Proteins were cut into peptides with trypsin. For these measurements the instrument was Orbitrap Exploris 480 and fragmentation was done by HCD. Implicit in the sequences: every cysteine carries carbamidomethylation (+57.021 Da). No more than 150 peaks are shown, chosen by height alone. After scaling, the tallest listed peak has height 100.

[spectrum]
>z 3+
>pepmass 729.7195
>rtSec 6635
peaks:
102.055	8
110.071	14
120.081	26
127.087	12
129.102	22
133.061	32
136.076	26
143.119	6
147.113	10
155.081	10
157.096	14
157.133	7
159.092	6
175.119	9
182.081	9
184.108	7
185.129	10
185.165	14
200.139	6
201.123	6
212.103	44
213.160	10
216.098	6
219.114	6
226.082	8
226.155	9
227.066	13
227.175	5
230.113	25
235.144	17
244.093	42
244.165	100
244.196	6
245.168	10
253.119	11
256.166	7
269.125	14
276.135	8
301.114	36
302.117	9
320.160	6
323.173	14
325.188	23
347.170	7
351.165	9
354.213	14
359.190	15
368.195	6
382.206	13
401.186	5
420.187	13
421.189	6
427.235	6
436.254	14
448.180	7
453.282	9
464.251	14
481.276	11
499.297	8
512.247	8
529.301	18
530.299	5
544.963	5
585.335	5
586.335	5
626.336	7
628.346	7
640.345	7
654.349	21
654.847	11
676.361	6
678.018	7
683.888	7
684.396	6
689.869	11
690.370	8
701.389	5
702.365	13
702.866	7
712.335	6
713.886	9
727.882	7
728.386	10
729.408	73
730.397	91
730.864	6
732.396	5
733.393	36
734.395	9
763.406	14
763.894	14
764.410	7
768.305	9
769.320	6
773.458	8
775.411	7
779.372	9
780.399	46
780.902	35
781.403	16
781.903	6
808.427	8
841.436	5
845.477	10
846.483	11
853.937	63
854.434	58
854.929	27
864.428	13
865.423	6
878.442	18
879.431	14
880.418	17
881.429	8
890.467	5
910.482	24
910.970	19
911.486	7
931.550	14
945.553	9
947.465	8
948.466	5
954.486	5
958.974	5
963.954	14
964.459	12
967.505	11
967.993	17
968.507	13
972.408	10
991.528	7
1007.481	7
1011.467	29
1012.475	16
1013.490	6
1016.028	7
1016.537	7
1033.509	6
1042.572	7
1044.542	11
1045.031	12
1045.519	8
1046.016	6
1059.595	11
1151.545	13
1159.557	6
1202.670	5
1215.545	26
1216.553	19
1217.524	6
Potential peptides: {"VGPNLFGVVDRPIASHAGFAY": "99%"}
Modified residues: none
Elemental formula: C102H151N27O27
Monoisotopic mass: 2186.1273 Da
Intensity explained: 29%
Backbone bonds with an ion: 11 of 20
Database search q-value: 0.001
Specificity: one end was not made by the enzyme
Fragment assignments: 110.071 = Imm-H, 120.081 = Imm-F, 129.102 = a2, 136.076 = Imm-Y, 157.096 = b2, 182.081 = y1, 226.155 = a3, 253.119 = y2, 256.166 = int(GVV), 269.125 = int(GPN), 276.135 = int(AGF), 325.188 = int(PNL), 347.170 = int(AGFA), 351.165 = b4-NH3, 368.195 = b4, 382.206 = int(GPNL), 453.282 = a5, 464.251 = b5-NH3, 481.276 = b5, 626.336 = b12^2, 628.346 = b6, 702.365 = y13^2, 702.866 = y13^2 M+1, 780.399 = y15^2, 780.902 = y15^2 M+1, 781.403 = y15^2 M+2, 781.903 = y15^2 M+3, 853.937 = y16^2, 854.434 = y16^2 M+1, 854.929 = y16^2 M+2, 910.482 = y17^2, 958.974 = y18-NH3^2, 967.505 = y18^2, 1016.028 = y19^2, 1016.537 = y19^2 M+1, 1033.509 = y10, 1044.542 = y20^2